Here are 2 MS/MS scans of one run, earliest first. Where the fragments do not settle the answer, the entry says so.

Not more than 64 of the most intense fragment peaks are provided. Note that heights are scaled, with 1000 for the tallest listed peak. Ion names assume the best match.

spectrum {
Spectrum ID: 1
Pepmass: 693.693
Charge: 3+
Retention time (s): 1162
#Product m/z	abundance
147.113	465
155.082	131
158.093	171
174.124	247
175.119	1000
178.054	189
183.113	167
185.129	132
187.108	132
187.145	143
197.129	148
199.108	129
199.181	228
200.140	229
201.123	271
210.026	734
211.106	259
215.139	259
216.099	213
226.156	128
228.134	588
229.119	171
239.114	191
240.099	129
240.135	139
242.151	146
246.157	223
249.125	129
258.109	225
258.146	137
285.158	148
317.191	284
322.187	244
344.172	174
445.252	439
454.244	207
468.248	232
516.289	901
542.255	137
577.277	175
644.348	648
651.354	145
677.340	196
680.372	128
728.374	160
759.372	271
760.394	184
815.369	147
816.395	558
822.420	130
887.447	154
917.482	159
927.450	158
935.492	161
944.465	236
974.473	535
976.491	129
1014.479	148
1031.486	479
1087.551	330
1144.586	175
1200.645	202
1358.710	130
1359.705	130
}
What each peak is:
ion	m/z
y1 +R	175.119
y2 +A	246.157
y3 +A	317.191
y4 +Q	445.252
y5 +A	516.289
y6 +Q	644.348
y7 +D[+57.0215]	816.395
y8 +Q	944.465
y9 +S	1031.486
y10 +L	1144.586
y12 +TL	1358.710
b2 +VQ	228.134
b7	822.420
b8 +L	935.492
b8(2+)	468.248
y1-17	158.093
b2-17	211.106
b8-18	917.482
a2	200.140
internal LS-18	183.113
internal TL-28	187.145
internal TL-18	197.129
internal LS	201.123
internal TL	215.139
internal SQ	216.099
internal HT	239.114
internal QE-18	240.099
internal QE	258.109
y12 M+1	1359.705
Best match: VQEQVHTLLSQD[+57.0215]QAQAAR
ID confidence: fair

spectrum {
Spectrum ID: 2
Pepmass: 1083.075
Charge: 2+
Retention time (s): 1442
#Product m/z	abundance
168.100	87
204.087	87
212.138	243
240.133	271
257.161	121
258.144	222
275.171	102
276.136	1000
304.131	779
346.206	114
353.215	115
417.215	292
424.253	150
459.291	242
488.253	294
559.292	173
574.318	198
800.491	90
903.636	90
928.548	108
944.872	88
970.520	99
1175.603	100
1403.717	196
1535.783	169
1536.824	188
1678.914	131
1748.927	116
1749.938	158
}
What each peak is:
ion	m/z
y2 +QK	275.171
y3 +A	346.206
y4 +L	459.291
y5 +D	574.318
y7 +LL	800.491
y8 +Q	928.548
y17	1748.927
b2 +[+57.0215]-M[+15.9949]V	304.131
b3 +L	417.215
b4 +A	488.253
b5 +A	559.292
y2-18	257.161
y2-17	258.144
b2-64	240.133
b3-64	353.215
b4-64	424.253
a2	276.136
y17 M+1	1749.938
Best match: [+57.0215]-M[+15.9949]VLAAAGGVEHQQLLDLAQK
ID confidence: fair

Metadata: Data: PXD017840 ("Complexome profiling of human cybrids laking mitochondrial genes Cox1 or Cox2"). Organism(s): Homo sapiens. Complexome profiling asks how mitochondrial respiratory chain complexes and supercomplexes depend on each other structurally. Sample details: run type: fraction series; strain: 143B osteosarcoma-derived cybrid; genotype: lacking mitochondrial MT-CO1 (Cox1); extract: blue-native gel slice, in-gel tryptic digest; fraction: 31. Proteins were proteolysed with trypsin. Fragmentation by HCD; spectra measured on Q Exactive.